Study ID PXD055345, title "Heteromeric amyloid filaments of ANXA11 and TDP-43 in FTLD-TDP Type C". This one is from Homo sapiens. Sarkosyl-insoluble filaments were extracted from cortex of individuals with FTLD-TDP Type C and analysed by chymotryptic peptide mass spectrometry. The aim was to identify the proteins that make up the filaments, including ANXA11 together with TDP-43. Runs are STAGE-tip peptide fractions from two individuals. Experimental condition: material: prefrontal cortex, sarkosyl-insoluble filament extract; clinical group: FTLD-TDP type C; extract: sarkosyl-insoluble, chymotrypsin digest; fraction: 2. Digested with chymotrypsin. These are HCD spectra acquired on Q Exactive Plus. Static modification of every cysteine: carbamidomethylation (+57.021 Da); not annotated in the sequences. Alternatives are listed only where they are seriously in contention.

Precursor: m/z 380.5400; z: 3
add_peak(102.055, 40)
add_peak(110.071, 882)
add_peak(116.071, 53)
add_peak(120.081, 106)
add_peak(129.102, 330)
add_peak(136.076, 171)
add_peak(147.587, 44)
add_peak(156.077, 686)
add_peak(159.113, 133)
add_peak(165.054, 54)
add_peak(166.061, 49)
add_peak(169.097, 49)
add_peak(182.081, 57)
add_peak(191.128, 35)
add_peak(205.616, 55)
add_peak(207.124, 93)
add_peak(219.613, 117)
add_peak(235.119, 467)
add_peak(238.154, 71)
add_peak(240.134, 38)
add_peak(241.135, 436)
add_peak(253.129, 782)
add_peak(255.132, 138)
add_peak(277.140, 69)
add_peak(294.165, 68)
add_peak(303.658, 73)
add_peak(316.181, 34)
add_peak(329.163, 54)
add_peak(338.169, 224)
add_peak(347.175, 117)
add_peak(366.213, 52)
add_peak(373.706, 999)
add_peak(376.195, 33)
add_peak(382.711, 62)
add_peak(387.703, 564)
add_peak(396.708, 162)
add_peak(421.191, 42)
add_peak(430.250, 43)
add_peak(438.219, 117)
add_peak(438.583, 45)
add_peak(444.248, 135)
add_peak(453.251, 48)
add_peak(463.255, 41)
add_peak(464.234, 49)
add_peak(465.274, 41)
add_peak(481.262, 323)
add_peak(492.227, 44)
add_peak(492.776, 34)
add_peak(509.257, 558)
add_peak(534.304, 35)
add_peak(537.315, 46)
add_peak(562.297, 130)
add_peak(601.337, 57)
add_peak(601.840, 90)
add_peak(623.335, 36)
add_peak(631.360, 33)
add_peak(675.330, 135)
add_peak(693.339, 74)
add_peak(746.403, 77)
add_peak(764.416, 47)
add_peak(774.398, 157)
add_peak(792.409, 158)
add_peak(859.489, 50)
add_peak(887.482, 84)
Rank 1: none found